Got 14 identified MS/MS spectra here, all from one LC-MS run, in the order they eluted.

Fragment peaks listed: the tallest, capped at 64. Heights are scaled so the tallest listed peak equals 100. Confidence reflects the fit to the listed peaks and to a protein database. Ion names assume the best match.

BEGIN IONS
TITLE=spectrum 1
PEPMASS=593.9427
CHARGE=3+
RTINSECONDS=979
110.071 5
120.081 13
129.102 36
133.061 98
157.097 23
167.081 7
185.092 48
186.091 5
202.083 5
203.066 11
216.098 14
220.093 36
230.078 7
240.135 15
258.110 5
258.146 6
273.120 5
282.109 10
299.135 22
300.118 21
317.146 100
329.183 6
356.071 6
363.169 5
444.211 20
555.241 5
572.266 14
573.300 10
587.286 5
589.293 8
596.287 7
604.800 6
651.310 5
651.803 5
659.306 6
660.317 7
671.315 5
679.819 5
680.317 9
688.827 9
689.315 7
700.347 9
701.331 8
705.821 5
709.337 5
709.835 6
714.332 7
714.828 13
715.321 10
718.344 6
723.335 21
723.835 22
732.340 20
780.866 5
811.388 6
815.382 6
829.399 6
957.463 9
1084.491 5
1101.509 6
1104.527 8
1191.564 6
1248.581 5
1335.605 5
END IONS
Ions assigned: y1 at 133.061; y2 at 220.093; y3 at 317.146; b2 at 258.146; b3 at 329.183; b4 at 444.211; b5 at 572.266; b7 at 829.399; b8 at 957.463; b9 at 1104.527; b10 at 1191.564; b10++ at 596.287; b11++ at 660.317; b12++ at 688.827; b13++ at 732.340; b14++ at 780.866; y2-H2O at 202.083; y2-NH3 at 203.066; y3-H2O at 299.135; y3-NH3 at 300.118; b2-H2O at 240.135; b5-NH3 at 555.241; b7-H2O at 811.388; b10-H2O++ at 587.286; b11-H2O++ at 651.310; b11-NH3++ at 651.803; b12-H2O++ at 679.819; b12-NH3++ at 680.317; b13-H2O++ at 723.335; b13-NH3++ at 723.835; b15-H2O++ at 815.382; SP-CO internal at 157.097; SP-H2O internal at 167.081; SP internal at 185.092; SQ internal at 216.098; EQ internal at 258.110; SQG internal at 273.120; QFS internal at 363.169; immonium F at 120.081
Proposed peptide: KEADQKEQFSQGSPSN - 0.99
Mass error: -0.5 ppm
Taxon: Homo sapiens

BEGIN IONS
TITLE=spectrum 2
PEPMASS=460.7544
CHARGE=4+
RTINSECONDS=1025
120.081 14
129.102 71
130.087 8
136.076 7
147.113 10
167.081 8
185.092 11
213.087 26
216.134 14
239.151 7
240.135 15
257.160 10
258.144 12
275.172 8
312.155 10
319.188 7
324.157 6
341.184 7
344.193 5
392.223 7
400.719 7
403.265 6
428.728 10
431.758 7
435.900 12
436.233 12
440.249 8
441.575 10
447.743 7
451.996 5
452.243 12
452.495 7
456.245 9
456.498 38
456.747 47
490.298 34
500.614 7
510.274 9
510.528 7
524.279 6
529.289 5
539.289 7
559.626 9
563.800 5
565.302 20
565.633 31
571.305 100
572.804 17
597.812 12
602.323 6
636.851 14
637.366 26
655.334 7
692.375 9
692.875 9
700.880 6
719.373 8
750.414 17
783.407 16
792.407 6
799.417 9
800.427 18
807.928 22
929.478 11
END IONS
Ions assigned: y1 at 147.113; y2 at 275.172; y3 at 403.265; y4 at 490.298; y5 at 637.366; y5++ at 319.188; y6 at 800.427; y6++ at 400.719; y7 at 929.478; y8++ at 529.289; y9++ at 572.804; y10++ at 636.851; y11++ at 700.880; y12++ at 750.414; y12+++ at 500.614; y13++ at 807.928; y14+++ at 571.305; y14++++ at 428.728; b3 at 341.184; b4 at 440.249; b7++ at 392.223; b10++ at 602.323; b12++ at 719.373; b14+++ at 565.302; y1-H2O at 129.102; y1-NH3 at 130.087; y2-H2O at 257.160; y2-NH3 at 258.144; y9-H2O++ at 563.800; y11-NH3++ at 692.375; y13-NH3++ at 799.417; b3-NH3 at 324.157; precursor-NH3++++ at 456.498; PD-CO internal at 185.092; PD internal at 213.087; KS internal at 216.134; PDV internal at 312.155; QKS internal at 344.193; immonium F at 120.081; immonium Y at 136.076; precursor-NH3++++ M+1 at 456.747; b14+++ M+1 at 565.633; y11-NH3++ M+1 at 692.875
Proposed peptide: KPDVQKSKEYFSKQK - 0.99
Mass error: -0.3 ppm
Taxon: Homo sapiens

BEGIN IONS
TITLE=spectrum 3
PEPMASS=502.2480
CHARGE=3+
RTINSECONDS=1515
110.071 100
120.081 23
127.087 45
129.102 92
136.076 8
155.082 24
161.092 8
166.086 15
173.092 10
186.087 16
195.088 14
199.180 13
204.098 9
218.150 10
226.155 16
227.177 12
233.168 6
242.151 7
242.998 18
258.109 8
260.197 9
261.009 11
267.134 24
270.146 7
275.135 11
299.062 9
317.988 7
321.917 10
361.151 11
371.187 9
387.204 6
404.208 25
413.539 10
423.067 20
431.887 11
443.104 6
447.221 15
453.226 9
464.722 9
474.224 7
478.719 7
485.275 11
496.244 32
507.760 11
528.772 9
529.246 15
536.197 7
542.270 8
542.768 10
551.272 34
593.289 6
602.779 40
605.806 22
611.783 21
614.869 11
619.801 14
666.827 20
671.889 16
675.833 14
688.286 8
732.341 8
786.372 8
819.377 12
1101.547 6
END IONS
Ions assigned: y1 at 166.086; y2 at 267.134; y12++ at 611.783; y13++ at 675.833; b2 at 155.082; b11++ at 507.760; b12 at 1101.547; b12++ at 551.272; b13++ at 619.801; y12-H2O++ at 602.779; y13-H2O++ at 666.827; b12-H2O++ at 542.270; b12-NH3++ at 542.768; a2 at 127.087; precursor-H2O+++ at 496.244; GGA internal at 186.087; PK internal at 226.155; GAE internal at 258.109; immonium H at 110.071; immonium F at 120.081
Proposed peptide: GPKGFGRGGAESHTF - 0.90
Mass error: +0.2 ppm
Taxon: Homo sapiens

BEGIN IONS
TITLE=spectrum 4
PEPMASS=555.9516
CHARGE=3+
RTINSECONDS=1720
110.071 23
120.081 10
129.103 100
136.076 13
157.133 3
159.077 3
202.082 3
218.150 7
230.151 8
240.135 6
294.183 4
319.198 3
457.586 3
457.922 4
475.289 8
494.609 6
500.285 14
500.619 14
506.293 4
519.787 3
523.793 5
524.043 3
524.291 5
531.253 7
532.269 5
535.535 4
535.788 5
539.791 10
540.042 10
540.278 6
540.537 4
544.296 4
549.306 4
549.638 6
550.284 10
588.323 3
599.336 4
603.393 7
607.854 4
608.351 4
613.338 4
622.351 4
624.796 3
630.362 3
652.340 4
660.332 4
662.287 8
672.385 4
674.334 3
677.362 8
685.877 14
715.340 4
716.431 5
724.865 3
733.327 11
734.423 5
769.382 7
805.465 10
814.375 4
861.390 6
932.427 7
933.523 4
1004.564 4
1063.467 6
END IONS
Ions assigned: y2 at 218.150; y3 at 319.198; y5 at 475.289; y6 at 603.393; y7 at 734.423; y8 at 805.465; y9 at 933.523; y10 at 1004.564; y15++ at 769.382; b5 at 531.253; b6 at 662.287; b7 at 733.327; b8 at 861.390; b9 at 932.427; b10 at 1063.467; b12++ at 624.796; b13++ at 674.334; b14++ at 724.865; y13-NH3++ at 660.332; precursor-NH3+++ at 550.284
Proposed peptide: KSNNSMAQAMKGVTKA - 0.99
Mass error: -0.5 ppm
Taxon: Homo sapiens

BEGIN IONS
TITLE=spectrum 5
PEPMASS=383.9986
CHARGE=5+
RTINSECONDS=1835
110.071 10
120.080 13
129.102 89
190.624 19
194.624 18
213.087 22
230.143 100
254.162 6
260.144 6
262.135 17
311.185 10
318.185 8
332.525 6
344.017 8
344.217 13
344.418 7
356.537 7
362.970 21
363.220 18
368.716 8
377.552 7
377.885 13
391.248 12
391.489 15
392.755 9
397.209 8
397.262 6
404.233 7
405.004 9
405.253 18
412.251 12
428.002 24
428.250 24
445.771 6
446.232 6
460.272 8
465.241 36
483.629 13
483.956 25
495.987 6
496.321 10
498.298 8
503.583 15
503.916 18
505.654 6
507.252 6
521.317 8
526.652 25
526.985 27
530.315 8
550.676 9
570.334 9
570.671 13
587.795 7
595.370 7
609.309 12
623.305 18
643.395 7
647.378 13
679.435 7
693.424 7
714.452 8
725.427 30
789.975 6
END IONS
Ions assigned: y4++ at 230.143; y11+++ at 397.209; y12+++ at 446.232; y13+++ at 465.241; y14+++ at 503.583; b2 at 254.162; b3 at 311.185; b5++ at 262.135; b11++ at 587.795; b12++ at 623.305; immonium F at 120.080; y14+++ M+1 at 503.916
Proposed peptide: PRGPDGFSRGFAPDGRRA - 0.99
Mass error: +0.3 ppm
Taxon: Homo sapiens

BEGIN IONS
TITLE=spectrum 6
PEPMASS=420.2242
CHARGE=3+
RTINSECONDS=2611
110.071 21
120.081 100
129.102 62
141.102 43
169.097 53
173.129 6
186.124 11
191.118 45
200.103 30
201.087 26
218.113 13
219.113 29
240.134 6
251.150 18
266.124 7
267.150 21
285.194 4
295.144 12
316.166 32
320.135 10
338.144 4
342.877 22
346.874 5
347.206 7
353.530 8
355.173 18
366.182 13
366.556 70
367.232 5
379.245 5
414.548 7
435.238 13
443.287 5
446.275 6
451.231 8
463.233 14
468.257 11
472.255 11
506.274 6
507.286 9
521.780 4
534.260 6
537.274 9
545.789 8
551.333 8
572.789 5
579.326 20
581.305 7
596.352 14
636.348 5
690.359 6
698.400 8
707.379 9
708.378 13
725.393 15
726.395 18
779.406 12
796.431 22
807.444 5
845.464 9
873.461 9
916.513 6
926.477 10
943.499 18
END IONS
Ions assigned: y2 at 218.113; y3 at 355.173; y4 at 468.257; y5 at 596.352; y6 at 725.393; y7 at 796.431; y8 at 943.499; y8++ at 472.255; y9++ at 545.789; y10++ at 581.305; b2 at 169.097; b3 at 316.166; b4 at 463.233; y2-H2O at 200.103; y2-NH3 at 201.087; y3-NH3 at 338.144; y4-NH3 at 451.231; y5-NH3 at 579.326; y6-H2O at 707.379; y7-NH3 at 779.406; y8-NH3 at 926.477; y9-NH3++ at 537.274; y10-NH3++ at 572.789; a2 at 141.102; a4 at 435.238; precursor-NH3+++ at 414.548; AF-CO internal at 191.118; AF internal at 219.113; LH internal at 251.150; HQ internal at 266.124; FF-CO internal at 267.150; FF internal at 295.144; AFF internal at 366.182; KLH internal at 379.245; immonium H at 110.071; immonium F at 120.081
Proposed peptide: PAFFAEKLHQA - 0.99
Mass error: +0.1 ppm
Taxon: Homo sapiens

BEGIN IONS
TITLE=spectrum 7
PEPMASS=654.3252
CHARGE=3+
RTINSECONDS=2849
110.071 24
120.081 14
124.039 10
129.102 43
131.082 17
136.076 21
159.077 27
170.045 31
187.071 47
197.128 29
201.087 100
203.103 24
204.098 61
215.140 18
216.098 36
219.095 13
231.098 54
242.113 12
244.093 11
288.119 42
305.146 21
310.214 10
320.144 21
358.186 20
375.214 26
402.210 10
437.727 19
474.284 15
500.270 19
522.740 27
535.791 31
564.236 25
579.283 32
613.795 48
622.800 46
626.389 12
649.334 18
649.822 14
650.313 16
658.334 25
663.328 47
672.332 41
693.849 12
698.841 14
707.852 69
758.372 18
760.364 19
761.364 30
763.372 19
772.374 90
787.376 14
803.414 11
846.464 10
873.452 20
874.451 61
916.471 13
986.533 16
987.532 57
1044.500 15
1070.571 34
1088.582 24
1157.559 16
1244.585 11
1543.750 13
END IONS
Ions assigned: y2 at 204.098; y3 at 305.146; b2 at 159.077; b3 at 288.119; b6 at 650.313; b7 at 787.376; b9++ at 522.740; b10 at 1157.559; b10++ at 579.283; b11 at 1244.585; b11++ at 622.800; b12++ at 672.332; b13++ at 707.852; b14 at 1543.750; b14++ at 772.374; y2-NH3 at 187.071; b11-H2O++ at 613.795; b12-H2O++ at 663.328; b13-H2O++ at 698.841; b14-H2O++ at 763.372; a2 at 131.082; IT-H2O internal at 197.128; AE internal at 201.087; IT internal at 215.140; TN internal at 216.098; immonium H at 110.071; immonium Y at 136.076
Proposed peptide: SAEKAYHEQLSVAEITNA - 0.99
Mass error: -0.0 ppm

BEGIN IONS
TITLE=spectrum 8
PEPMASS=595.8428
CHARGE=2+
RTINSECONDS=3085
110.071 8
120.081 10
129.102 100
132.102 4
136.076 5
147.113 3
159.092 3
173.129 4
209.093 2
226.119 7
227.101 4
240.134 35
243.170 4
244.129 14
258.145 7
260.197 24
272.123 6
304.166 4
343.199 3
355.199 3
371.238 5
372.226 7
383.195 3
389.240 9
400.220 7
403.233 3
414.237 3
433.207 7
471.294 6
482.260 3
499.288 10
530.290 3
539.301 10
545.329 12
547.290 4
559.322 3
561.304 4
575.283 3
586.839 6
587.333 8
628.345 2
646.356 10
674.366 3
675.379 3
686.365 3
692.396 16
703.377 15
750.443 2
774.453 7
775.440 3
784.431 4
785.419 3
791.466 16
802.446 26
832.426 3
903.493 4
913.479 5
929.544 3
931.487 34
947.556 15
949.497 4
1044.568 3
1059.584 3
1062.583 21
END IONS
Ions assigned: y1 at 132.102; y2 at 260.197; y3 at 389.240; y5 at 545.329; y6 at 692.396; y7 at 791.466; y9 at 947.556; y10 at 1062.583; b2 at 244.129; b4 at 400.220; b5 at 499.288; b6 at 646.356; b7 at 703.377; b8 at 802.446; b9 at 931.487; b10 at 1059.584; b10++ at 530.290; y2-NH3 at 243.170; y9-H2O at 929.544; y10-H2O at 1044.568; b2-H2O at 226.119; b2-NH3 at 227.101; b4-NH3 at 383.195; b5-NH3 at 482.260; b6-H2O at 628.345; b8-H2O at 784.431; b8-NH3 at 785.419; b9-H2O at 913.479; a4 at 372.226; a5 at 471.294; a7 at 675.379; a8 at 774.453; a9 at 903.493; precursor-H2O++ at 586.839; precursor-NH3++ at 587.333; EK-H2O internal at 240.134; EK internal at 258.145; DGV internal at 272.123; VFG internal at 304.166; GVVF internal at 403.233; GVEK internal at 414.237; FGVE internal at 433.207; immonium F at 120.081
Proposed peptide: KDGVVFGVEKL - 0.99
Mass error: +0.3 ppm
Taxon: Homo sapiens

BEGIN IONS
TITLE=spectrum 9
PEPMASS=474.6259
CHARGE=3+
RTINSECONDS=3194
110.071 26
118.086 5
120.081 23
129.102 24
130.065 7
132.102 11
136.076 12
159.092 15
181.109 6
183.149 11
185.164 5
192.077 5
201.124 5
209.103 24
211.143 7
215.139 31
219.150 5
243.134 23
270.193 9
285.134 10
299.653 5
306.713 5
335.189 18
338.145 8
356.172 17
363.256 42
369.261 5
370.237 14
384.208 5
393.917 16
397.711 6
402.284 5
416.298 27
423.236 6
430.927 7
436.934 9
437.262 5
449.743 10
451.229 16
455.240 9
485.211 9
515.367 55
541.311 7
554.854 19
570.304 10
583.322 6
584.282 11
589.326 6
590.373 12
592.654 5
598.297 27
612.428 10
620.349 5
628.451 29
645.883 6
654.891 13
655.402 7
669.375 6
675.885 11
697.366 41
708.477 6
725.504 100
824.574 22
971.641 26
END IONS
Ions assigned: y1 at 132.102; y3 at 416.298; y4 at 515.367; y5 at 628.451; y6 at 725.504; y6++ at 363.256; y7 at 824.574; y8 at 971.641; y9++ at 554.854; y9+++ at 370.237; y10++ at 590.373; y10+++ at 393.917; y11++ at 654.891; y11+++ at 436.934; b2 at 243.134; b4 at 451.229; b5 at 598.297; b5++ at 299.653; b6 at 697.366; b7++ at 397.711; b11++ at 645.883; y2-H2O at 270.193; y6-NH3 at 708.477; a2 at 215.139; a4 at 423.236; a5 at 570.304; a6 at 669.375; AH-CO internal at 181.109; PL-CO internal at 183.149; AH internal at 209.103; PL internal at 211.143; HF internal at 285.134; EAH internal at 338.145; AHF internal at 356.172; AHFV internal at 455.240; immonium H at 110.071; immonium F at 120.081
Proposed peptide: LEAHFVPLVKRL - 0.99
Mass error: +0.3 ppm
Taxon: Homo sapiens

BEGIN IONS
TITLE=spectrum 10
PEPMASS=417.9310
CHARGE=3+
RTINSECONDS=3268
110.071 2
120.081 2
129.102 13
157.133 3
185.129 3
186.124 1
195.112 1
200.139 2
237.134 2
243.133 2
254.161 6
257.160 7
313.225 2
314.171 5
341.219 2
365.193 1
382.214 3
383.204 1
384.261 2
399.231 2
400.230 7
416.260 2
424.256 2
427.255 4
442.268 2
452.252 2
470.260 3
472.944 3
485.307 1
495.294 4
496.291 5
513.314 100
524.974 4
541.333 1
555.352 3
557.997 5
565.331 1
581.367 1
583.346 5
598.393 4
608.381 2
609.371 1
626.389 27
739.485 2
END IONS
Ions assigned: y3 at 416.260; y4 at 513.314; y4++ at 257.160; b2 at 200.139; b4 at 384.261; b6 at 626.389; y2-NH3 at 243.133; y3-NH3 at 399.231; y4-NH3 at 496.291; b5-H2O at 495.294; b6-H2O at 608.381; a6 at 598.393; AL-CO internal at 157.133; AL internal at 185.129; PR internal at 254.161; KAL internal at 313.225; ALE internal at 314.171; ALEI internal at 427.255; KALE internal at 442.268
Proposed peptide: AKALEIIPRQL - 0.98
Mass error: +0.1 ppm
Taxon: Homo sapiens

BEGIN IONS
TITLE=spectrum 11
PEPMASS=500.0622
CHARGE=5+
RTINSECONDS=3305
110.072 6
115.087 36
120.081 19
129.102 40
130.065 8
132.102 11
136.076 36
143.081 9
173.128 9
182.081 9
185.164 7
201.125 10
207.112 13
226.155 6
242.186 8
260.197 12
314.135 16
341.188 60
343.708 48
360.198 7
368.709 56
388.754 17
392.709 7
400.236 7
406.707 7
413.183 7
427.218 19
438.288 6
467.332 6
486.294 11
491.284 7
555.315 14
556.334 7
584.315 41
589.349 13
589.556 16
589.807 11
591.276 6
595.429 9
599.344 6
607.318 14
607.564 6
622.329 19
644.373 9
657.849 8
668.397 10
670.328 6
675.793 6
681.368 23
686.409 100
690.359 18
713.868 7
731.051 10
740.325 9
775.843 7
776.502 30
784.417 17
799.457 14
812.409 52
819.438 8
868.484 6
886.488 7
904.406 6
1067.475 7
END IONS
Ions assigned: y1 at 182.081; y6 at 776.502; y6++ at 388.754; y7++ at 438.288; y10++ at 644.373; y18+++ at 731.051; b2 at 143.081; a2 at 115.087; immonium H at 110.072; immonium F at 120.081; immonium Y at 136.076
Proposed peptide: AAYGHFGRDSFPWEVPKKLKY - 0.90
Mass error: -0.2 ppm
Taxon: Homo sapiens
Probably mixed in: AGLRGEPMPSELKL (3+, m/z 499.94): y1 at 132.102; y2 at 260.197; b6 at 584.315; b7 at 681.368; y6 at 686.409; b8 at 812.409

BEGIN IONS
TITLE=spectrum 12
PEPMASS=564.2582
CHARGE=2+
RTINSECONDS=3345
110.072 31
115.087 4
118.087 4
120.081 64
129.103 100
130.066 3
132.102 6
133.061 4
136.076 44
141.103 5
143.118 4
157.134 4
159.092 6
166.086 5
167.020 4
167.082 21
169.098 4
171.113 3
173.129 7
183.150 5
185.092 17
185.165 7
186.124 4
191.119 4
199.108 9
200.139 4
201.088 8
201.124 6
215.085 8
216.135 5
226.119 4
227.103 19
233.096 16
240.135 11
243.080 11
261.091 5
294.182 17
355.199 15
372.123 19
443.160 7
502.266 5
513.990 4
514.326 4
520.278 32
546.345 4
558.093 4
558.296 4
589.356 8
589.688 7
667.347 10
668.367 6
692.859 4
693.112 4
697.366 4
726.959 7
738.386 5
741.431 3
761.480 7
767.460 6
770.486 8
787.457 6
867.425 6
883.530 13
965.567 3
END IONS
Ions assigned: y1 at 166.086; y2 at 294.182; y4 at 520.278; y5 at 667.347; y6 at 738.386; y7 at 867.425; b2 at 261.091; y4-H2O at 502.266; b2-H2O at 243.080; b3-H2O at 372.123; b4-H2O at 443.160; a2 at 233.096; PEK internal at 355.199; immonium F at 120.081
Proposed peptide: EMEAFPEKF - 0.99
Mass error: +1.2 ppm
Taxon: Homo sapiens

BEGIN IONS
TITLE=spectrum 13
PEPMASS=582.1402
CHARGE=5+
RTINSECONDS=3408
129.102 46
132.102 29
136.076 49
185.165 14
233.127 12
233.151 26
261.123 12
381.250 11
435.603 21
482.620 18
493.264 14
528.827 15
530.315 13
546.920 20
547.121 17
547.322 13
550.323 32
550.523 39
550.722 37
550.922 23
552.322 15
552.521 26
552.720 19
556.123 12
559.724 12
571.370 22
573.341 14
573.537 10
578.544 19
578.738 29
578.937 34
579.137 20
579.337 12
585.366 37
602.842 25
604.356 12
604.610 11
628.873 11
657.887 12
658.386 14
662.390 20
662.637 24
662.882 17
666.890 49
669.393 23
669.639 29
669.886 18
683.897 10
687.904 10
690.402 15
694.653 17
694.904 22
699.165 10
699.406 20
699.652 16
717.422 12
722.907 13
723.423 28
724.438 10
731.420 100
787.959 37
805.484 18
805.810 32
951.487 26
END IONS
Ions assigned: y1 at 132.102; y2 at 233.151; y4 at 493.264; y10++ at 602.842; y12++ at 723.423; y12+++ at 482.620; b8++ at 528.827; b9++ at 585.366; b10++ at 666.890; b11++ at 731.420; b12++ at 787.959; b19+++ at 805.484; y6-NH3 at 717.422; b10-H2O++ at 657.887; b10-NH3++ at 658.386; b11-NH3++ at 722.907; precursor-H2O^5 at 578.544; precursor-NH3^5 at 578.738; immonium Y at 136.076; precursor-NH3^5 M+1 at 578.937; precursor-NH3^5 M+2 at 579.137; precursor-NH3^5 M+3 at 579.337
Proposed peptide: QRLKFRLNLYELKEGRQIKPYTL - 0.90
Mass error: -0.3 ppm
Taxon: Homo sapiens

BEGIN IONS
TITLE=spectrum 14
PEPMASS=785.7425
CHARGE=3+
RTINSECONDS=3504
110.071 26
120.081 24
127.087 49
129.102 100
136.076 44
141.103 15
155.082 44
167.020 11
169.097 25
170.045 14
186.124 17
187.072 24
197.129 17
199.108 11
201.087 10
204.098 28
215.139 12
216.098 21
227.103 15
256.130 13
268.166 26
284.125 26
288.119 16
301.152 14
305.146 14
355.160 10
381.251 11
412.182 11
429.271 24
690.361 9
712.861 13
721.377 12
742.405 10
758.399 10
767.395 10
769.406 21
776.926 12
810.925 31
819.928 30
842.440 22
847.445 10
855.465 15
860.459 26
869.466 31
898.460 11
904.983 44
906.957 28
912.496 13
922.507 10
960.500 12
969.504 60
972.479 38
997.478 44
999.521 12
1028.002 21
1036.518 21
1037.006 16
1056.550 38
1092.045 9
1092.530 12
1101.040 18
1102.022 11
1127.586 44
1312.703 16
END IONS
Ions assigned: y2 at 204.098; y3 at 305.146; b2 at 169.097; b3 at 268.166; b4 at 381.251; b13++ at 712.861; b14++ at 769.406; b15++ at 819.928; b16++ at 869.466; b17++ at 904.983; b18++ at 969.504; y2-NH3 at 187.072; y3-NH3 at 288.119; b15-H2O++ at 810.925; b16-H2O++ at 860.459; b18-H2O++ at 960.500; a2 at 141.103; immonium H at 110.071; immonium Y at 136.076
Proposed peptide: APVISAEKAYHEQLTVAEITNA - 0.99
Mass error: -2.6 ppm
Taxon: Homo sapiens
Probably mixed in: GPEQMELEEGKAGSGLRQYYL (3+, m/z 785.71): b2 at 155.082; b3 at 284.125; b4 at 412.182; y7 at 912.496; y8 at 999.521; y9 at 1056.550; y10 at 1127.586; y12 at 1312.703

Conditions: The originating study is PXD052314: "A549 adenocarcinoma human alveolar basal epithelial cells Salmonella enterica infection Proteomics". The study's record names Escherichia coli and Homo sapiens. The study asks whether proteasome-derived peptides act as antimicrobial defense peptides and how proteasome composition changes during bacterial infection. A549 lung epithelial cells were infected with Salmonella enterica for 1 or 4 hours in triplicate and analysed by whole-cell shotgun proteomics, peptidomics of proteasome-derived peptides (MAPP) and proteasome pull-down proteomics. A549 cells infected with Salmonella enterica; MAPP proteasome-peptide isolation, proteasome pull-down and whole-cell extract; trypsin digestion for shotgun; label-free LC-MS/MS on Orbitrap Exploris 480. Sample conditions: strain: A549; material: cells. No digest: the peptides were measured without adding a protease. Note that the data were acquired on Orbitrap Exploris 480 with HCD fragmentation.